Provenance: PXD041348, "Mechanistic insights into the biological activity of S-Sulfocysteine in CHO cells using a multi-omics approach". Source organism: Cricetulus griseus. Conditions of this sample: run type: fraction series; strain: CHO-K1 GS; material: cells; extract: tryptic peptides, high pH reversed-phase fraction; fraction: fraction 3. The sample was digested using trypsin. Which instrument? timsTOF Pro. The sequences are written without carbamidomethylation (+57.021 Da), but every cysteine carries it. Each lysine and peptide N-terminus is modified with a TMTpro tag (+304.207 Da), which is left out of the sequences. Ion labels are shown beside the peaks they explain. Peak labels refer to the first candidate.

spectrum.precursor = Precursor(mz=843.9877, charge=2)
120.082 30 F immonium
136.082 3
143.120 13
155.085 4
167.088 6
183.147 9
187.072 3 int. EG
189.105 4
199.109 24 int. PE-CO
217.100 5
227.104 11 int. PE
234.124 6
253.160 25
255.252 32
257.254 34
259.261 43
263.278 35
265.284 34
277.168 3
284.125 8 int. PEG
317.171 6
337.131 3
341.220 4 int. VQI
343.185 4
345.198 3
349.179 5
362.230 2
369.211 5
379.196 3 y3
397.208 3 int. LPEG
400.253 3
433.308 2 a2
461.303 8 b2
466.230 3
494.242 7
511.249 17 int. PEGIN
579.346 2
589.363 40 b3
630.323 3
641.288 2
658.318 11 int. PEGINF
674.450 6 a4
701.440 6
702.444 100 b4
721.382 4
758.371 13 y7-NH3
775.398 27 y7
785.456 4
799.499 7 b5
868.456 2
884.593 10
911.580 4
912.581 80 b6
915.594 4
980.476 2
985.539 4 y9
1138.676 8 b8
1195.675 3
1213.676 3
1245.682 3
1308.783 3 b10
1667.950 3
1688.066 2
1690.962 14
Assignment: GVQIPLPEGINFV
Estimated probability: 0.99
Elemental formula: C73[13C]7H128N16[15N]2O21 | Monoisotopic mass: 1685.9677 Da | Mass error: -4.1 ppm | Matched intensity: 53% | Cleavages seen: 7 of 12 | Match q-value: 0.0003 | Source protein: Phospholipid transfer protein (Pltp, G3H8V4) | Residues: 433-445 | Species: Cricetulus griseus | Termini: one end was not made by the enzyme